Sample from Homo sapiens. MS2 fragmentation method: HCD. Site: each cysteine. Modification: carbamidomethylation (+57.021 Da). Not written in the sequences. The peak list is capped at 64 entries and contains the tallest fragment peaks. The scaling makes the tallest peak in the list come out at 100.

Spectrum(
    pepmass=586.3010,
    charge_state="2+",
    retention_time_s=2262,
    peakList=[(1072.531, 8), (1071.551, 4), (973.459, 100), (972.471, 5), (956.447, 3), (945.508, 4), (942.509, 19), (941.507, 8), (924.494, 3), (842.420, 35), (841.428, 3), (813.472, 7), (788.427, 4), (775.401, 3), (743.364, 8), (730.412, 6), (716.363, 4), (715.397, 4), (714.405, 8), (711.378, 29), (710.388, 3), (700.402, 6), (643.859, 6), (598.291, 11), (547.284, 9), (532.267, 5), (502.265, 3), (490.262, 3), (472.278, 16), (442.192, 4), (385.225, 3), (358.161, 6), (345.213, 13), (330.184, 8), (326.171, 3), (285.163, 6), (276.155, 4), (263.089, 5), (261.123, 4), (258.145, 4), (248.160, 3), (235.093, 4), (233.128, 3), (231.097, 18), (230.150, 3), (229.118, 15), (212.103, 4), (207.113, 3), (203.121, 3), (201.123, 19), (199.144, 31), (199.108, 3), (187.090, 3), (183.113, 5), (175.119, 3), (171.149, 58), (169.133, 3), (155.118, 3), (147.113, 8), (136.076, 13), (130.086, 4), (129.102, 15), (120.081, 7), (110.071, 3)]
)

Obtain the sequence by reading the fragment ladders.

Precursor record: m/z 586.3010 | charge 2+ | neutral mass 1170.587 Da.

Here is the y series, read from the C-terminus and starting from water plus a proton (19.018):
y2 231.097: +212.079 = tentatively D + P, order unknown
y4 442.192: +211.095 = tentatively N + P, order unknown
y5 598.291: +156.099 = R
y6 711.378: +113.087 = L/I
y7 842.420: +131.042 = M
y8 973.459: +131.039 = M
y9 1072.531: +99.072 = V
Delta mass, final y ion to intact peptide (MH+): 99.06 = V

b series, read from the N-terminus, starting from a proton (1.007):
b2 199.144: +198.137 = a gap consistent with V + V
b3 330.184: +131.040 = M
b? 730.412: +400.228 = an unassigned stretch
b? 941.507: +211.095 = tentatively N + P, order unknown
Whole peptide (MH+, less water) minus the last b ion: 212.08 = tentatively D + P, order unknown

Partial sequence: VVMMLR<211.095><212.079>. L stands for leucine or isoleucine, which have the same mass.

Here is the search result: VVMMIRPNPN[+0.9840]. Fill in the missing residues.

PN accounts for the 211.095 gap (calc. 211.096).
PN[+0.9840] accounts for the 212.079 gap (calc. 212.080).
Peptide mass: 1170.589 Da (calculated).

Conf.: very strong
Fragment annotation:
m/z 231.10: y(2)
m/z 442.19: y(4)
m/z 598.29: y(5)
m/z 711.38: y(6)
m/z 842.42: y(7)
m/z 973.46: y(8)
m/z 1072.53: y(9)
m/z 199.14: b(2)
m/z 330.18: b(3)
m/z 730.41: b(6)
m/z 941.51: b(8)
m/z 171.15: a(2)
m/z 212.10: internal PN
m/z 235.09: internal MM-CO
m/z 263.09: internal MM